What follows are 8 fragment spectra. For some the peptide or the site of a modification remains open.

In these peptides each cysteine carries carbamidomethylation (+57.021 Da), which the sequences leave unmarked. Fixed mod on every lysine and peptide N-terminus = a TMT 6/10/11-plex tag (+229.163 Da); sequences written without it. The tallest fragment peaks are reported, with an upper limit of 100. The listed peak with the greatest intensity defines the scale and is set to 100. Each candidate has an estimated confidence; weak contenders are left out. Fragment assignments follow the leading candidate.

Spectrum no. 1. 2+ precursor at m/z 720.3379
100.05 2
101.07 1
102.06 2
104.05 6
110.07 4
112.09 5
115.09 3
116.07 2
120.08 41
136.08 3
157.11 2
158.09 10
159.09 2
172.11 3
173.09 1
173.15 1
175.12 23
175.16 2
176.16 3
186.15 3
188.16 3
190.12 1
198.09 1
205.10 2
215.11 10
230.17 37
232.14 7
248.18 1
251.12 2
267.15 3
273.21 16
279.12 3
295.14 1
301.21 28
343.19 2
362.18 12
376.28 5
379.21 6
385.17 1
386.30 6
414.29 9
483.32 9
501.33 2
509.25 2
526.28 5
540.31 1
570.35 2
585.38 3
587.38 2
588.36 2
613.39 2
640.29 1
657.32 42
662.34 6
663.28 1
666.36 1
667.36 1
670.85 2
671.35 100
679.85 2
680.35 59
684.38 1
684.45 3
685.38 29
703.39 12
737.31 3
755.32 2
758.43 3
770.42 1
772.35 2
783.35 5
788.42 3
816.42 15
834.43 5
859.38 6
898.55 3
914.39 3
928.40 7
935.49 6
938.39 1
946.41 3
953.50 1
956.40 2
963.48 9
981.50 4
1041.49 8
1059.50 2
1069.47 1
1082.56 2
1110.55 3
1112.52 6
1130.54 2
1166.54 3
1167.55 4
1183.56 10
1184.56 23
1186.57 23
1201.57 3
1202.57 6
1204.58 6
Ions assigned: y1 at 175.12; y2 at 232.14; y3 at 379.21; y4 at 526.28; y5 at 657.32; y6 at 772.35; y7 at 859.38; b1 at 301.21; b2 at 414.29; b5 at 783.35; b6 at 914.39; y1-H2O at 157.11; y1-NH3 at 158.09; y2-NH3 at 215.11; y3-NH3 at 362.18; y4-NH3 at 509.25; y5-NH3 at 640.29; y6-NH3 at 755.32; y8-H3PO4 at 928.40; y9-H3PO4 at 1041.49; b3-H3PO4 at 483.32; b4-H3PO4 at 570.35; b5-H3PO4 at 685.38; b6-H3PO4 at 816.42; b7-H3PO4 at 963.48; b8-H3PO4 at 1110.55; a1 at 273.21; a2 at 386.30; parent-H3PO4++ at 671.35; int FG at 205.10; int MF-CO at 251.12; int FF-CO at 267.15; int MF at 279.12; int FF at 295.14; immonium M at 104.05; immonium R-NH3 at 112.09; immonium F at 120.08; tag ion at 230.17
Candidates, best first:
1. AIS[Phospho]SDMFFGR, probability 90%
2. AISS[Phospho]DMFFGR, probability 10%
Too few site-determining ions to place the modification firmly.

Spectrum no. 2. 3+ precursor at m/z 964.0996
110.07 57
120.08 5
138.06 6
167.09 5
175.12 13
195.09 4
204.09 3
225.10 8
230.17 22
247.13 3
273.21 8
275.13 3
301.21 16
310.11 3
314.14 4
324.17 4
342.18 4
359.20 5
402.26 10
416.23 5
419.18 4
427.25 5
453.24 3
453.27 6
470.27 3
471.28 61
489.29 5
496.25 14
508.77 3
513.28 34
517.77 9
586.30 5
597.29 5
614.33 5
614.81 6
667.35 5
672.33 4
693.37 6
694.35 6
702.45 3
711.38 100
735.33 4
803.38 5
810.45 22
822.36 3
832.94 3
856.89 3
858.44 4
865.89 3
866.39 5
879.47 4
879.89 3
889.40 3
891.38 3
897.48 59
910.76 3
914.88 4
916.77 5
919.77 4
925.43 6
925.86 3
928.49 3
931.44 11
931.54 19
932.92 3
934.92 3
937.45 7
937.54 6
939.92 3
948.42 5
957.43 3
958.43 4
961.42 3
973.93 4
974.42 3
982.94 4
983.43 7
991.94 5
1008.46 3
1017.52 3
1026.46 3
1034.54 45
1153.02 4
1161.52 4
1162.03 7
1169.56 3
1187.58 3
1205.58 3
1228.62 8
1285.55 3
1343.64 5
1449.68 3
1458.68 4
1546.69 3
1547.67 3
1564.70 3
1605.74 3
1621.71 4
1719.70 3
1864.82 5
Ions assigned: y1 at 175.12; y3 at 359.20; y4 at 416.23; y5 at 513.28; y6 at 614.33; y7 at 711.38; y8 at 810.45; y9 at 897.48; y10 at 1034.54; y10++ at 517.77; y11++ at 586.30; y12 at 1228.62; y12++ at 614.81; y13 at 1343.64; y13++ at 672.33; y14 at 1458.68; y15 at 1605.74; y15++ at 803.38; y17++ at 889.40; y18 at 1864.82; y18++ at 932.92; y23++ at 1161.52; b1 at 301.21; b2 at 402.26; b8 at 1026.46; b11 at 1285.55; b15 at 1719.70; y3-NH3 at 342.18; y5-NH3 at 496.25; y6-NH3 at 597.29; y7-H2O at 693.37; y7-NH3 at 694.35; y9-H2O at 879.47; y10-H2O++ at 508.77; y19-NH3++ at 973.93; y23-NH3++ at 1153.02; b3-H3PO4 at 471.28; b5-H2O at 735.33; b6-H2O at 822.36; b8-H3PO4 at 928.49; b8-H2O at 1008.46; b11-H3PO4 at 1187.58; b13-H3PO4 at 1449.68; b14-H3PO4 at 1564.70; b15-H3PO4 at 1621.71; b16-H3PO4++ at 879.89; b17-H3PO4++ at 948.42; b18-H3PO4++ at 991.94; a1 at 273.21; parent-H3PO4+++ at 931.44; parent-NH3+++ at 958.43; int GH-CO at 167.09; int GH at 195.09; int HS at 225.10; int HH-CO at 247.13; int HH at 275.13; int DGH at 310.11; int HSV at 324.17; int GHHS at 419.18; immonium H at 110.07; immonium F at 120.08; tag ion at 230.17; y23++ M+1 at 1162.03
Candidates, best first:
1. ATS[Phospho]PSSSVSGDFDDGHHSVPTPGPSR, probability 90%

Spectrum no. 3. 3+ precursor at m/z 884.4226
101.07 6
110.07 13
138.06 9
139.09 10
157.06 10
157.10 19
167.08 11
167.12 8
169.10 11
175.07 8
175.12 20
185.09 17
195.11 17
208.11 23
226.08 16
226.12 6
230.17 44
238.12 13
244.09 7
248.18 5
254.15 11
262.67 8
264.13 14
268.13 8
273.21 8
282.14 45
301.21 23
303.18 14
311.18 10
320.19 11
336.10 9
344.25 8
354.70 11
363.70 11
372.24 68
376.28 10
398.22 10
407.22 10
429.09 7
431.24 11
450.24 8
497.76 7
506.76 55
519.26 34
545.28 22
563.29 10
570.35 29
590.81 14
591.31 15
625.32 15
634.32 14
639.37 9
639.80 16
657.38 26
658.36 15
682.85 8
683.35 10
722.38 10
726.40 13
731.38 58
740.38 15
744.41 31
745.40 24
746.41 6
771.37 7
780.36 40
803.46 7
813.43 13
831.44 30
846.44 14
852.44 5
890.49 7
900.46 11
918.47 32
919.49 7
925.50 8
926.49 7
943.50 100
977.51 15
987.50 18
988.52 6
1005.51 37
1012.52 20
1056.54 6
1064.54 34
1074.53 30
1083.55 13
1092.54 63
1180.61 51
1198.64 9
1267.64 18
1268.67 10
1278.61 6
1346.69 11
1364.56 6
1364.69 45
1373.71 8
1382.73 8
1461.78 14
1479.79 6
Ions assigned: y1 at 175.12; y3 at 303.18; y4 at 431.24; y5 at 545.28; y6 at 658.36; y7 at 745.40; y8 at 846.44; y9 at 943.50; y12++ at 639.80; y15++ at 780.36; b1 at 301.21; b2 at 372.24; b4 at 570.35; b5 at 657.38; b6 at 744.41; b7 at 831.44; b8 at 918.47; b9 at 1005.51; b10 at 1092.54; y10-H3PO4 at 1012.52; y10-H3PO4++ at 506.76; y11-H3PO4 at 1083.55; y12-H3PO4 at 1180.61; y12-H3PO4++ at 590.81; y13-H3PO4 at 1267.64; y13-H3PO4++ at 634.32; y14-H3PO4 at 1364.69; y14-H3PO4++ at 682.85; y15-H3PO4++ at 731.38; b5-H2O at 639.37; b6-H2O at 726.40; b7-H2O at 813.43; b8-H2O at 900.46; b9-H2O at 987.50; b10-H2O at 1074.53; a1 at 273.21; a2 at 344.25; a9 at 977.51; a10 at 1064.54; int SS-H2O at 157.06; int SP-CO at 157.10; int SP-H2O at 167.08; int PP-CO at 167.12; int AP at 169.10; int SS at 175.07; int SP at 185.09; int PP at 195.11; int SPP-H2O at 264.13; int SPP at 282.14; int PAS[Phospho] at 336.10; int PPSPA at 450.24; immonium Q at 101.07; tag ion at 230.17; y12-H3PO4++ M+1 at 591.31; y14-H3PO4++ M+1 at 683.35
Candidates, best first:
1. AAPTSSSSSSPPSPAS[Phospho]PTSLNQGAR, probability 99%

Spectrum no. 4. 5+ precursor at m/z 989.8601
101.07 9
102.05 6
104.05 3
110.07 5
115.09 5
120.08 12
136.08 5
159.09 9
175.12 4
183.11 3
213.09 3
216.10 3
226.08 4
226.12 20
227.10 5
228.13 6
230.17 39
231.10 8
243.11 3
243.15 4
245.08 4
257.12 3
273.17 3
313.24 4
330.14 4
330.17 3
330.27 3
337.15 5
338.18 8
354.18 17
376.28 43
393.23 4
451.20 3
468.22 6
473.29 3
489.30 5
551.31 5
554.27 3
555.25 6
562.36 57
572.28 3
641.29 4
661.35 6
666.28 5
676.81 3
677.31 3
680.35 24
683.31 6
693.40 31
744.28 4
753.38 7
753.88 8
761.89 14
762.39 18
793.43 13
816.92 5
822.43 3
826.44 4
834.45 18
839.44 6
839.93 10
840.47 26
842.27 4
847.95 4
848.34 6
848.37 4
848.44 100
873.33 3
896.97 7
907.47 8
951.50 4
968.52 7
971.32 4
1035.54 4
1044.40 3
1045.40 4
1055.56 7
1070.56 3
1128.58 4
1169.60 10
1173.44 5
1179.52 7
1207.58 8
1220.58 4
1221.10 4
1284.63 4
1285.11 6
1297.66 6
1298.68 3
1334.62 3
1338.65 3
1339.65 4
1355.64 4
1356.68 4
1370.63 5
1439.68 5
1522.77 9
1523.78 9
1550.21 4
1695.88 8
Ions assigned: y1 at 376.28; y2 at 562.36; y3 at 693.40; y4 at 840.47; y5 at 968.52; y6 at 1055.56; y7 at 1169.60; y8 at 1297.66; y10 at 1522.77; y10++ at 761.89; b1 at 393.23; b3 at 551.31; b4 at 680.35; b5 at 793.43; b6 at 907.47; b7 at 1035.54; b9 at 1207.58; b11 at 1695.88; b11++ at 848.44; b12++ at 896.97; y2-NH3++ at 273.17; y5-NH3 at 951.50; y10-NH3++ at 753.38; b11-H2O++ at 839.44; b11-NH3++ at 839.93; int TE-H2O at 213.09; int SQ at 216.10; int QP at 226.12; int LN at 228.13; int TE at 231.10; int NQ at 243.11; int DE at 245.08; int QQ at 257.12; int QNS at 330.14; int TEV at 330.17; int QPQ at 354.18; int PQQN at 468.22; int MK at 489.30; int PQQNS at 555.25; int GDMK at 661.35; int PQQNSQ at 683.31; immonium Q at 101.07; immonium E at 102.05; immonium M at 104.05; immonium F at 120.08; immonium Y at 136.08; immonium W at 159.09; tag ion at 230.17; y10-NH3++ M+1 at 753.88; y10++ M+1 at 762.39; y10 M+1 at 1523.78
Candidates, best first:
1. YGTELNQGDMKPPSYDS[Phospho]DEGNETEVQPQQNSQFMWK, probability 40%
2. YGTELNQGDMKPPS[Phospho]YDSDEGNETEVQPQQNSQFMWK, probability 30%
3. YGTELNQGDMKPPSYDSDEGNET[Phospho]EVQPQQNSQFMWK, probability 20%
4. YGTELNQGDMKPPSY[Phospho]DSDEGNETEVQPQQNSQFMWK, probability 10%
Too few site-determining ions to place the modification firmly.

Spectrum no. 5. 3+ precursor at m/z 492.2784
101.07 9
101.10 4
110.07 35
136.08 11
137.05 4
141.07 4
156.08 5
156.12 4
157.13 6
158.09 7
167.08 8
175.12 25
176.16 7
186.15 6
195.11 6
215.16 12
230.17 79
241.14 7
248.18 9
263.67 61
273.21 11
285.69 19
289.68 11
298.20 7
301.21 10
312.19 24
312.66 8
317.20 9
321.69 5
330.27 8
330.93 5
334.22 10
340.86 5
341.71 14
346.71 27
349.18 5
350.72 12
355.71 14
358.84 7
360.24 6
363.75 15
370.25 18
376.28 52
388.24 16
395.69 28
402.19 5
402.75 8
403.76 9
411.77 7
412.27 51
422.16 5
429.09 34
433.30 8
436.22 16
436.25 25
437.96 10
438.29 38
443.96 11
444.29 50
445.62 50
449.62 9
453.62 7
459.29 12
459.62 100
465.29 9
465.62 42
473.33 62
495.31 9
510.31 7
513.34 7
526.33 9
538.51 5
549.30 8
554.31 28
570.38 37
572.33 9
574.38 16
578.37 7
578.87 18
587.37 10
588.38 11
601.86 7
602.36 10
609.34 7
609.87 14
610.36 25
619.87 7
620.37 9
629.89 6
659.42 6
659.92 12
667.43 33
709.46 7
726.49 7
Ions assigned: y1 at 376.28; y2 at 473.33; y3 at 570.38; y3++ at 285.69; y4 at 667.43; y4++ at 334.22; b3++ at 312.66; b3-H3PO4 at 526.33; b3-H3PO4++ at 263.67; b5-H3PO4++ at 355.71; b5-H2O++ at 395.69; parent-H3PO4+++ at 459.62; tag ion at 230.17
Candidates, best first:
1. RAS[Phospho]PSPPPK, probability 99%

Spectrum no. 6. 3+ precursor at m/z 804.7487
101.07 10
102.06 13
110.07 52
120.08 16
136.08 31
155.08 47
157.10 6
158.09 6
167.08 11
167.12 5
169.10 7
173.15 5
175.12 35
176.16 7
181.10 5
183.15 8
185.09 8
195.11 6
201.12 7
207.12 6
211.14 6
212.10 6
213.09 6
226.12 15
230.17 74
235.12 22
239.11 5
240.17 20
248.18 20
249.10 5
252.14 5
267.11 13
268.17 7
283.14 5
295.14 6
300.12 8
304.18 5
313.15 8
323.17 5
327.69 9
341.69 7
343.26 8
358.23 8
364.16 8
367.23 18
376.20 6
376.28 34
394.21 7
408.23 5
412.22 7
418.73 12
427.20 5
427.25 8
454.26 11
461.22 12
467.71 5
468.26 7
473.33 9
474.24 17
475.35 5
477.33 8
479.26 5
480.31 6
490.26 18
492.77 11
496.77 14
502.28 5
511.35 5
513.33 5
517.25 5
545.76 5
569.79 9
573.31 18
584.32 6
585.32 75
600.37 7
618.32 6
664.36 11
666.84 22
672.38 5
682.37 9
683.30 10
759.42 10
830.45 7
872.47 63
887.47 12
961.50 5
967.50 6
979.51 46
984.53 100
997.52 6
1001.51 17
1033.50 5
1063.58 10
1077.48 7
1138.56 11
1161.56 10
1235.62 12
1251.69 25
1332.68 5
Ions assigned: y1 at 175.12; y6 at 474.24; y7 at 573.31; y8 at 672.38; y9 at 759.42; y10 at 830.45; y11 at 887.47; y12 at 984.53; y12++ at 492.77; y15 at 1251.69; b1 at 358.23; b3 at 502.28; b4 at 683.30; b8 at 1033.50; b10 at 1161.56; y1-NH3 at 158.09; y12-NH3 at 967.50; b2-H2O at 427.25; b4-H3PO4 at 585.32; b5-H3PO4 at 682.37; b10-H3PO4 at 1063.58; int GAP at 226.12; int PPG at 252.14; int PGI at 268.17; int GAPG at 283.14; int PGAS at 313.15; int PPGVG at 408.23; int PGASV at 412.22; int PPGVGA at 479.26; immonium Q at 101.07; tag ion at 230.17
Candidates, best first:
1. QSGT[Phospho]PPGVGAPGIPGASVVGGAGGR, probability 95%

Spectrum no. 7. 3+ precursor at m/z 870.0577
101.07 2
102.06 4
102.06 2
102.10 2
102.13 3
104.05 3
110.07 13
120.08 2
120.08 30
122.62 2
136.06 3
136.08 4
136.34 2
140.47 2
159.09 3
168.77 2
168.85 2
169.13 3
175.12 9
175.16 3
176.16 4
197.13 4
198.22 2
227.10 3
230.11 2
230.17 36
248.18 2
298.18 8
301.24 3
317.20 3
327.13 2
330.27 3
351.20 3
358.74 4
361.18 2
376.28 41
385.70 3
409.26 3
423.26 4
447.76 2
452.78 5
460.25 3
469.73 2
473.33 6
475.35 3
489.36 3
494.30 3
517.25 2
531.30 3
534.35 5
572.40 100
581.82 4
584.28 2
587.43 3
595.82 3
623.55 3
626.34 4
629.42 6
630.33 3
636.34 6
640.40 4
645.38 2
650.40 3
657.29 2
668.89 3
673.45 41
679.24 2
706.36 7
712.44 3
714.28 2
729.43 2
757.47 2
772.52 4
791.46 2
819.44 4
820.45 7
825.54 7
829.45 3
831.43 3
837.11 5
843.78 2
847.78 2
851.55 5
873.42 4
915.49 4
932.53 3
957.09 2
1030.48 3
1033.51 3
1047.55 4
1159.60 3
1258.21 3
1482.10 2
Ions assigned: y1 at 175.12; y3 at 361.18; y4 at 460.25; b1 at 317.20; b5 at 706.36; b6 at 819.44; b7 at 932.53; b8 at 1047.55; y10-H3PO4 at 1030.48; immonium Q at 101.07; immonium M at 104.05; tag ion at 230.17
Candidates, best first:
1. SQSSSLLDMGNMSAS[Phospho]DLDVADR, probability 60%
2. SQSSSLLDMGNMS[Phospho]ASDLDVADR, probability 30%
Too few site-determining ions to place the modification firmly.

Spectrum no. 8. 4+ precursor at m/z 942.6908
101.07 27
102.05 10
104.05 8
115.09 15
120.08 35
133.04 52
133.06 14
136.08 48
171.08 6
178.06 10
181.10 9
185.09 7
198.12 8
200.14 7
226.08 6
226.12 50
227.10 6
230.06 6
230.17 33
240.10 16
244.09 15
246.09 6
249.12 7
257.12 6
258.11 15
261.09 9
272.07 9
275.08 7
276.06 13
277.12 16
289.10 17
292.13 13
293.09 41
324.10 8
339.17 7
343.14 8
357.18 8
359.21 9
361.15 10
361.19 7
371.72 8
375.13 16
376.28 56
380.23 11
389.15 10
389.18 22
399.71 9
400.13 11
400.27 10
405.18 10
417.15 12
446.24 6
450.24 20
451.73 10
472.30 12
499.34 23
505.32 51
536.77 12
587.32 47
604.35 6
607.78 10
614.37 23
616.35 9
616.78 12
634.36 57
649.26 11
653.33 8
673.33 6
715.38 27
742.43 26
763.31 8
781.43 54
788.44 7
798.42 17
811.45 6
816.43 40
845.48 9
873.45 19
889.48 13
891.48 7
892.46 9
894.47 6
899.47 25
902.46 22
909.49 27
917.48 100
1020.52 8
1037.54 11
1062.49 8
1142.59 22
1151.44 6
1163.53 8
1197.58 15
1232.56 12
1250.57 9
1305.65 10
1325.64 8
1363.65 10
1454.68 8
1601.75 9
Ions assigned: y1 at 376.28; y2 at 505.32; y3 at 634.36; y4 at 781.43; y5 at 909.49; y6 at 1037.54; y7 at 1197.58; y8 at 1325.64; y9 at 1454.68; y10 at 1601.75; b1 at 359.21; b2 at 472.30; b3 at 587.32; b4 at 715.38; b5 at 816.43; b6 at 917.48; b8 at 1142.59; b9 at 1305.65; y3-H2O at 616.35; y5-H2O at 891.48; y5-NH3 at 892.46; y5-H2O++ at 446.24; y6-NH3 at 1020.52; b5-H2O at 798.42; b6-H2O at 899.47; a5 at 788.44; a6 at 889.48; int PQ-CO at 198.12; int PQ at 226.12; int EQ-H2O at 240.10; int DQ at 244.09; int NM at 246.09; int FE-CO at 249.12; int QQ at 257.12; int EQ at 258.11; int ME at 261.09; int FE at 277.12; int QC at 289.10; int QY at 292.13; int LDQ at 357.18; int MEN at 375.13; int MEQ at 389.15; int PQY at 389.18; int FEQ at 405.18; int QCQ at 417.15; int PQYME at 649.26; int PQYMEN at 763.31; immonium Q at 101.07; immonium E at 102.05; immonium M at 104.05; immonium F at 120.08; immonium C(cam) at 133.04; immonium Y at 136.08; tag ion at 230.17
Candidates, best first:
1. ELDQTTPQYMENMEQVFEQCQQFEEK, probability 99%

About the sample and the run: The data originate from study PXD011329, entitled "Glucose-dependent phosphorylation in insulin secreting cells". The sample originates from Rattus norvegicus. The protease here was trypsin. Spectrometer: LTQ Orbitrap Elite.